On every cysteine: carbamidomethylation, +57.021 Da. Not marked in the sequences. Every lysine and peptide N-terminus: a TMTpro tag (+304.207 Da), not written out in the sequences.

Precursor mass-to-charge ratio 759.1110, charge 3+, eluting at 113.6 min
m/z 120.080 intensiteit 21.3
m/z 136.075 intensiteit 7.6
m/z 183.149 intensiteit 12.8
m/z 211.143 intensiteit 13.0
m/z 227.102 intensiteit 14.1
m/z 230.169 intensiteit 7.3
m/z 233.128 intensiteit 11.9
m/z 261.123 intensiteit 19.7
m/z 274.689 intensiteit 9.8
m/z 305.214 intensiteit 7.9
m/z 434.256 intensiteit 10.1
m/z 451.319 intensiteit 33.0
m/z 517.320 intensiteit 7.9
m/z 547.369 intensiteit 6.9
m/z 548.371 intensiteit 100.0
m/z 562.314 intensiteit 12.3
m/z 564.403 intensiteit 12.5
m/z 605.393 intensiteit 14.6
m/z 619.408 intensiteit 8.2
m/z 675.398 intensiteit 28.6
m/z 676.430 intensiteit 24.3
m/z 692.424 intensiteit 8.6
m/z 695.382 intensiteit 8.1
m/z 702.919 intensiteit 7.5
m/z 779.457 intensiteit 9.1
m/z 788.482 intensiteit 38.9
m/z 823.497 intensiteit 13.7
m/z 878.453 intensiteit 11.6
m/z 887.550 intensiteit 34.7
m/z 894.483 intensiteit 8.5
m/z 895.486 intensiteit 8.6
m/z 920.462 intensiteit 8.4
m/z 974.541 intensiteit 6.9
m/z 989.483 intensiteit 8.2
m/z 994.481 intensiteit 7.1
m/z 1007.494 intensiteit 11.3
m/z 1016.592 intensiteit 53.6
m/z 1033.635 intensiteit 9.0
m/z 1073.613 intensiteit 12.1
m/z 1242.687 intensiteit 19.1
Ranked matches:
1. QEILVEPEPLFGAPK, 0.98
Modifications: only the fixed ones
Theoretical neutral mass: 2274.3121 Da
Precursor mass error: -0.4 ppm
Intensity explained: 69%
Bonds covered: 11 of 14
Organism: Homo sapiens
Observed mass: 2274.311 Da
Identified fragments: y1 +K 451.319, y2 +P 548.371, y2^2 274.689, y3 +A 619.408, y4 +G 676.430, y5 +F 823.497, y7 +PL 1033.635, y7^2 517.320, b2 +QE 562.314, b3 +I 675.398, b4 +L 788.482, b5 +V 887.550, b6 +E 1016.592, b8 +PE 1242.687, PL-CO internal 183.149, PL internal 211.143, EP internal 227.102, imm. F 120.080, intact tag 305.214

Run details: Derived from Homo sapiens. Conditions of this sample: strain: GSC456; material: glioblastoma stem cells; health: glioblastoma; fraction: 04. The sample was digested using trypsin. The mass spectrometer used was Orbitrap Fusion Lumos, with HCD as the fragmentation method.